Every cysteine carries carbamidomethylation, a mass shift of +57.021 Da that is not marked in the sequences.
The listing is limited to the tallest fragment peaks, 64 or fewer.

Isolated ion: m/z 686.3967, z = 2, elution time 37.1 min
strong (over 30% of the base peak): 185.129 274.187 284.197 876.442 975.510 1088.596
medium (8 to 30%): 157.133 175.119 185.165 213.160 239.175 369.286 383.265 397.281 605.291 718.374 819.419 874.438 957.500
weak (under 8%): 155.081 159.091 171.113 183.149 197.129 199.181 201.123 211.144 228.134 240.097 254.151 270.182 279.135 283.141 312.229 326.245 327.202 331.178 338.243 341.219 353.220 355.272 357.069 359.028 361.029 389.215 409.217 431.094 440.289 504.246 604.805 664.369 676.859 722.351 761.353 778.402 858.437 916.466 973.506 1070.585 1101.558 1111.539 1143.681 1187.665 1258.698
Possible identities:
#1 IAVIVGTITDDVR (0.99)
Modifications: none; Monoisotopic mass: 1370.7769 Da; Matched intensity: 80%; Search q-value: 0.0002; Observed mass: 1370.779 Da
Assignments: 876.442: y8; 975.510: y9; 284.197: b3; 185.129: b2; 1088.596: y10; 274.187: y2; 185.165: internal VI-CO; 397.281: b4; 213.160: internal VI; 819.419: y7; 175.119: y1; 605.291: y5; 157.133: a2; 383.265: internal AVIV; 369.286: a4; 718.374: y6; 957.500: y9-H2O; 1187.665: y11; 389.215: y3; 858.437: y8-H2O; 171.113: internal AV; 1258.698: y12; 504.246: y4; 1070.585: y10-H2O; 312.229: internal VIV; 270.182: internal IVG

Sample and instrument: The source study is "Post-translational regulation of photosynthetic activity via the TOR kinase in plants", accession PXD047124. The sample comes from Nicotiana benthamiana. The digestion used trypsin. How were the spectra acquired? On Q Exactive, using HCD.